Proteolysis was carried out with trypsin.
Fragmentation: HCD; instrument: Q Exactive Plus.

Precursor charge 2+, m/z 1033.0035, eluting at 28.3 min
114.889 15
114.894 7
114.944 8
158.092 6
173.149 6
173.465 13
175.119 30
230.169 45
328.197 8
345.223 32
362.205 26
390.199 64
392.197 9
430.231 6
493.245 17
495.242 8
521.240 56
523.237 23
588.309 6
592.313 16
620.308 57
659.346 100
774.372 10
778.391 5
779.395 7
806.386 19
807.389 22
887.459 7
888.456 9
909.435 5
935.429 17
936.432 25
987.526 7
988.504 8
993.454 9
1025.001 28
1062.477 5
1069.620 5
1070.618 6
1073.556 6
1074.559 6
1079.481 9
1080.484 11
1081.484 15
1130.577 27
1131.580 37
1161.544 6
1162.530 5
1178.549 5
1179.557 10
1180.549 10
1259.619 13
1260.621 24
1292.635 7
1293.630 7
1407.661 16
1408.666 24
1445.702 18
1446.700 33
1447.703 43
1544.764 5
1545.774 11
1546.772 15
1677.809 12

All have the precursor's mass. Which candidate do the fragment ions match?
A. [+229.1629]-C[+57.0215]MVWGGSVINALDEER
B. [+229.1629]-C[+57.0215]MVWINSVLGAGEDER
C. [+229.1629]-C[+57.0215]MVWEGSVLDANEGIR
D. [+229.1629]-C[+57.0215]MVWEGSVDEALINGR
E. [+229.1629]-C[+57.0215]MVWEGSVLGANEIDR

Answer: C
Matching b and y ions: 8 for A, 8 for B, 18 for C, 14 for D and 15 for E.

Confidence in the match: 99%
Labelled peaks:
- y1-NH3, 158.09
- y1, 175.12
- tag ion, 230.17
- y3-NH3, 328.20
- y3, 345.22
- a1, 362.21
- b1, 390.20
- a2, 493.25
- b2, 521.24
- y5, 588.31
- a3, 592.31
- b3, 620.31
- y6, 659.35
- y7, 774.37
- a4, 778.39
- b4, 806.39
- y8, 887.46
- b5, 935.43
- y10, 1073.56
- y10 iso1, 1074.56
- b7, 1079.48
- b7 iso1, 1080.48
- y11, 1130.58
- y11 iso1, 1131.58
- b8, 1178.55
- y12, 1259.62
- y13, 1445.70
- y14, 1544.76